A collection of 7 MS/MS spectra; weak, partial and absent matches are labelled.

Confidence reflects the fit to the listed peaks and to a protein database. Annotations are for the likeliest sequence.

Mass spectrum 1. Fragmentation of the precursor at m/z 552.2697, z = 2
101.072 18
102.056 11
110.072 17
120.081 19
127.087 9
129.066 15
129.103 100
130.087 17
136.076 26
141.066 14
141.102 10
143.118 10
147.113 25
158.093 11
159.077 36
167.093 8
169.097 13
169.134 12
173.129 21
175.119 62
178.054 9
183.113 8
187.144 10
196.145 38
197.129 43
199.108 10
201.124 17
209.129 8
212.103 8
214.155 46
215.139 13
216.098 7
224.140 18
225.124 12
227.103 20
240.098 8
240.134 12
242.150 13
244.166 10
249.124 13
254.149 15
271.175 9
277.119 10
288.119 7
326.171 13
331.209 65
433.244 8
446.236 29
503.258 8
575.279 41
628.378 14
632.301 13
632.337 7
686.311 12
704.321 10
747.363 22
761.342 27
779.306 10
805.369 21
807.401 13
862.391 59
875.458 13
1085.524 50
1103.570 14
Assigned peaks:
175.119  y1 +R
331.209  y3 +GV
446.236  y4 +D
575.279  y5 +E
761.342  y6 +E(+57.02)
862.391  y7 +T
242.150  b2 +QL
158.093  y1-17
224.140  b2-18
225.124  b2-17
326.171  b3-17
101.072  a1
214.155  a2
102.056  imm(E)
Candidate: QLTE(+57.02)EDGVR 45% / QLTEE(+57.02)DGVR 20% / QLTEED(+57.02)GVR 10%
Too few site-determining ions to place the modification firmly.

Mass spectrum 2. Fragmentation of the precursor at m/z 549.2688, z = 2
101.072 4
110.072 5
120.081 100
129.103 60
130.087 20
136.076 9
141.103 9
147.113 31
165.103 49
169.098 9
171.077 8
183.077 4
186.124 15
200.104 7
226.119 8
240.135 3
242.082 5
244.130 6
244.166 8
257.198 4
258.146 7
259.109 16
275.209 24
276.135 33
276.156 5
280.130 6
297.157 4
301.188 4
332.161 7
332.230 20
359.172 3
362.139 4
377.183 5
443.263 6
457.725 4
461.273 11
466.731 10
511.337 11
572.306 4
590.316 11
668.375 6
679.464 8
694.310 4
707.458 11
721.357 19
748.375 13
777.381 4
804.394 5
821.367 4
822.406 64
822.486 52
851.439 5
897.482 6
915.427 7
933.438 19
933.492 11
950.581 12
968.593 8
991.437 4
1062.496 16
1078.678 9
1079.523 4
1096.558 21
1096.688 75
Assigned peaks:
147.113  y1 +K
275.209  y2 +K
461.273  y3 +E(+57.02)
590.316  y4 +E
721.357  y5 +M
822.406  y6 +T
276.135  b2 +FQ
377.183  b3 +T
129.103  y1-18
130.087  y1-17
257.198  y2-18
443.263  y3-18
572.306  y4-18
804.394  y6-18
933.438  y7-17
466.731  y7-18^2
259.109  b2-17
359.172  b3-18
362.139  int. TME
101.072  imm(Q)
120.081  imm(F)
Candidate: FQTMEE(+57.02)KK 70% / FQTMEEK(+57.02)K 5%
Too few site-determining ions to place the modification firmly.

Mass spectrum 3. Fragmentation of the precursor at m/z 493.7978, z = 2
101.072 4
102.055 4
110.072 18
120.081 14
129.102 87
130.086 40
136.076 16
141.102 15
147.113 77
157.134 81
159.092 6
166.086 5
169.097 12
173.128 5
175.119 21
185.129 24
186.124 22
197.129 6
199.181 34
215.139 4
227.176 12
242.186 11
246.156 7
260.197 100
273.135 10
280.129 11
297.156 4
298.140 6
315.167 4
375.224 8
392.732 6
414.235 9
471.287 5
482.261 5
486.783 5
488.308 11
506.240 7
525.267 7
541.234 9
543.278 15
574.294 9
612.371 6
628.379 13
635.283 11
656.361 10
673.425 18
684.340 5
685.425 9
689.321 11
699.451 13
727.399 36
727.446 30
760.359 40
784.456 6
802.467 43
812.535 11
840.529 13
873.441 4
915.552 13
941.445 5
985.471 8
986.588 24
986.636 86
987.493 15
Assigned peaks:
147.113  y1 +K
260.197  y2 +L
375.224  y3 +D
488.308  y4 +I
673.425  y5 +K(+57.02)
802.467  y6 +E
915.552  y7 +L
185.129  b2 +AL
612.371  b5 +EK(+57.02)I
727.399  b6 +D
129.102  y1-18
130.086  y1-17
242.186  y2-18
471.287  y4-17
784.456  y6-18
392.732  y6-18^2
482.261  b4-17
157.134  a2
986.588  prec
297.156  int. EK(+57.02)-18
315.167  int. EK(+57.02)
414.235  int. K(+57.02)ID
543.278  int. EK(+57.02)ID
102.055  imm(E)
Candidate: ALEK(+57.02)IDLK 75%

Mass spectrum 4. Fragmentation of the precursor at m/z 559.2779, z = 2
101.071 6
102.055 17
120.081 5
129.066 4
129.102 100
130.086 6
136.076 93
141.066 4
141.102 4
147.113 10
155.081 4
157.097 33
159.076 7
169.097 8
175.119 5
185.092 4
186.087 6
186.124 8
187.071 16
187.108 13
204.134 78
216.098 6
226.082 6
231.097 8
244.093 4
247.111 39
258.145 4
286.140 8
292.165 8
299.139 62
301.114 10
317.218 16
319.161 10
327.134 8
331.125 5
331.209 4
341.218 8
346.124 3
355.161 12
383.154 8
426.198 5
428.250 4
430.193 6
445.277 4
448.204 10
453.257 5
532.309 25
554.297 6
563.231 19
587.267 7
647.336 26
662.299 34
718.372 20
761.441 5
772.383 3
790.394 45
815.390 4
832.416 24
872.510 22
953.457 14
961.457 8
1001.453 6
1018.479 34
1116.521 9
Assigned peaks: no assignments
Candidate: unidentified

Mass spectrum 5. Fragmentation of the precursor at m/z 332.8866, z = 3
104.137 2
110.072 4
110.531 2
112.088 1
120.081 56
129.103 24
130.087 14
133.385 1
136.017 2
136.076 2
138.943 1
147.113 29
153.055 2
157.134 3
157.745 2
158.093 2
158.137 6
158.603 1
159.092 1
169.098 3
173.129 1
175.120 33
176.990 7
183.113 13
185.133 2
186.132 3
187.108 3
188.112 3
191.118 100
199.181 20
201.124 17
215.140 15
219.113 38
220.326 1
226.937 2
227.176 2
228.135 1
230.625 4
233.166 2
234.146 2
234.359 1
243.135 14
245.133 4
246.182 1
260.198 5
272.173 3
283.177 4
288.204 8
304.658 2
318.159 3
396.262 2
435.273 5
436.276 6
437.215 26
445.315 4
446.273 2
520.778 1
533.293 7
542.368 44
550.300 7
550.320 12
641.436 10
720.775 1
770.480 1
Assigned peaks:
147.113  y1 +K
260.198  y2 +L
445.315  y3 +K(+57.02)
542.368  y4 +P
641.436  y5 +V
770.480  y6 +E
227.176  b2 +IL
129.103  y1-18
130.087  y1-17
199.181  a2
396.262  int. PK(+57.02)L
Candidate: ILEVPK(+57.02)LK 90%
Precursor error: +0.1 ppm | Protein: Large ribosomal subunit protein eL18 (Rpl18, P35980) | Residues: 92-99 | Organism: Mus musculus

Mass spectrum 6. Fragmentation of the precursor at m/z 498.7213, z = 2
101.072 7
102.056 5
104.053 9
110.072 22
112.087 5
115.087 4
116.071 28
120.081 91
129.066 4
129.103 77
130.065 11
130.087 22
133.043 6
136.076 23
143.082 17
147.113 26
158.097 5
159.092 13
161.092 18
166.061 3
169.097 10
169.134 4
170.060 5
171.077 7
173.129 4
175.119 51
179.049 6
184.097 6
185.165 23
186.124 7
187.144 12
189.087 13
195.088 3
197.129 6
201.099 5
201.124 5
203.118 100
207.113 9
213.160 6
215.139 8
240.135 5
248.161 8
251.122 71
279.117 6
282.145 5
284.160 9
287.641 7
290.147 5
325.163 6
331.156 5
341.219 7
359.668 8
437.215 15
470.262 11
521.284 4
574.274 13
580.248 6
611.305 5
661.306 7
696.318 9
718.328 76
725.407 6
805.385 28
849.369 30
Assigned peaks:
175.119  y1 +R
290.147  y2 +D
437.215  y3 +F
574.274  y4 +H
287.641  y4^2
661.306  y5 +S
331.156  y5^2
718.328  y6 +G
359.668  y6^2
849.369  y7 +M
279.117  b2 +FM
251.122  a2
104.053  imm(M)
110.072  imm(H)
112.087  imm(R-17)
120.081  imm(F)
Candidate: FMGSHFDR 99%
Precursor error: -0.3 ppm | Protein: Ubiquitin-ribosomal protein eS31 fusion protein (Rps27a, P62983) | Residues: 131-138 | Organism: Mus musculus

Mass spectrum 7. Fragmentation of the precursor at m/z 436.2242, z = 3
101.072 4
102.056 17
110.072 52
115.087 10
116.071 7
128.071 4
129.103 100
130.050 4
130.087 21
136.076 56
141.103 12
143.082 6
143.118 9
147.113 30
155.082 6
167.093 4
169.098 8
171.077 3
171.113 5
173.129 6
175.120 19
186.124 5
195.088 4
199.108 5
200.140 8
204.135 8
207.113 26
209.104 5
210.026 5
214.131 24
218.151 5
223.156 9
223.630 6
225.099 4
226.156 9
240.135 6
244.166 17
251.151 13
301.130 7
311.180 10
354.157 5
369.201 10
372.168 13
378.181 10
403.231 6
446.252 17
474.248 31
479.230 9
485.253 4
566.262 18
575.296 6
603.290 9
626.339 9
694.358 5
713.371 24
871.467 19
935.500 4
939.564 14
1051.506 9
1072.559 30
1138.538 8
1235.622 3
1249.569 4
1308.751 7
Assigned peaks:
147.113  y1 +K
204.135  y2 +G
378.181  y3 +C(+71.04)
479.230  y4 +T
566.262  y5 +S
694.358  y6 +K
935.500  y8 +LQ
1072.559  y9 +H
1235.622  y10 +Y
372.168  b3 +AYH
485.253  b4 +L
129.103  y1-18
130.087  y1-17
186.124  y2-18
354.157  b3-18
207.113  a2
101.072  imm(Q)
110.072  imm(H)
136.076  imm(Y)
Candidate: AYHLQKSTC(+71.04)GK 90%
Precursor error: +0.6 ppm | Protein: Large ribosomal subunit protein eL37 (Rpl37, Q9D823) | Residues: 26-36 | Organism: Mus musculus

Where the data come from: The sample originates from Mus musculus. The proteins underwent trypsin digestion. Instrument for these spectra: Q Exactive HF. Charge deconvolution was applied to those fragments whose charge was readable.